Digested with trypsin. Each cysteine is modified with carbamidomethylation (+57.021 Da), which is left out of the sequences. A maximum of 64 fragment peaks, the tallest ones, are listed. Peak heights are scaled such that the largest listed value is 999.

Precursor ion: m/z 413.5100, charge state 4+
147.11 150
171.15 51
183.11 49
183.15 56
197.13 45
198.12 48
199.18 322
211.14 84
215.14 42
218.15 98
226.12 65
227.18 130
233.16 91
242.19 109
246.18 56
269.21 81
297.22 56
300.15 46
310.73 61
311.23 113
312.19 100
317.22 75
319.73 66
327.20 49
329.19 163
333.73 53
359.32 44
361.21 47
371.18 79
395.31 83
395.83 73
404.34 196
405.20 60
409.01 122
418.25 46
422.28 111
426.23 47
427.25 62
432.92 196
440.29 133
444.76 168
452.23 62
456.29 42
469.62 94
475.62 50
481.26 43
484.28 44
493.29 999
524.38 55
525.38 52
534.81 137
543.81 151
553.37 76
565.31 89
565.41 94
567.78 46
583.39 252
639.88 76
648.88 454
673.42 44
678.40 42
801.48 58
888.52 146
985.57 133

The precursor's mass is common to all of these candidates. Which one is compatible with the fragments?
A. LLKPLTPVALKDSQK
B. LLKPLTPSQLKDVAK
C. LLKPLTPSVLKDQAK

B.

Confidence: 0.99
Fragment annotation: 493.29 y9^2+; 648.88 y12^2+; 199.18 a2; 432.92 y12^3+; 444.76 y8^2+; 329.19 y9^3+; 543.81 y10^2+; 147.11 y1; 888.52 y8; 534.81 y10-H2O^2+; 440.29 int(KPLT); 985.57 y9; 227.18 b2; 409.01 prec-H2O^4+; 242.19 int(LK); 312.19 int(PLT); 218.15 y2; 565.41 b5; 211.14 int(PL); 639.88 y12-H2O^2+; 317.22 y3; 801.48 y7; 183.15 int(PL-CO); 333.73 b6^2+; 475.62 y13^3+; 426.23 int(PSQL); 197.13 int(LT-H2O); 673.42 y6; 484.28 y9-H2O^2+; 215.14 int(LT)